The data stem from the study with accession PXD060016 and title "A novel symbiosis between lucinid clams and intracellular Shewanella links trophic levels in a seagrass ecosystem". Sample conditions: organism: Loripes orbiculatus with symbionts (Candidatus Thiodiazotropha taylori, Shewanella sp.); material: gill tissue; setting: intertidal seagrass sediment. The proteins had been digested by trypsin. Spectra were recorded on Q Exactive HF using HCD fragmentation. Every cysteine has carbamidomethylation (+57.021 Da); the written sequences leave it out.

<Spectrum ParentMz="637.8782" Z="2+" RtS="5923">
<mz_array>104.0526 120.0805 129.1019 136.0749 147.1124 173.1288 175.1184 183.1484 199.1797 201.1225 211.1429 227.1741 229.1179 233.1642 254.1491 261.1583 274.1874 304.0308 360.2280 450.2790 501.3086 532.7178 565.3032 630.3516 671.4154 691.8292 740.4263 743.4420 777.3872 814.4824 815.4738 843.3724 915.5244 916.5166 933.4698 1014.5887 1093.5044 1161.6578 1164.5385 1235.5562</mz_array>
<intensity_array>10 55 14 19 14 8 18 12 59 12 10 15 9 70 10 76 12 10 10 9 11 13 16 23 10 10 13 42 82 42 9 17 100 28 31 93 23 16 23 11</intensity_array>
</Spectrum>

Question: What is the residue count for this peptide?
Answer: Residue count: 11.

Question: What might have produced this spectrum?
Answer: IFVTALEQVVR (almost certain)

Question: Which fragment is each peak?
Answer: {"immonium F": 120.08, "int VT-CO": 173.13, "y1": 175.12, "int VT": 201.12, "a2": 233.16, "b2": 261.16, "y2": 274.19, "b3": 360.23, "y4": 501.31, "y5": 630.35, "y6": 743.44, "y7": 814.48, "y8": 915.52, "y9": 1014.59, "y10": 1161.66}

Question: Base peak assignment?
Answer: That peak, m/z 915.5244, is y8: the last 8 residues (TALEQVVR), charge 1+.

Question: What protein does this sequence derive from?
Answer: P-II family nitrogen regulator (JAZ07_23210, A0A9E4N881, Candidatus Thiodiazotropha), residues 91 to 101.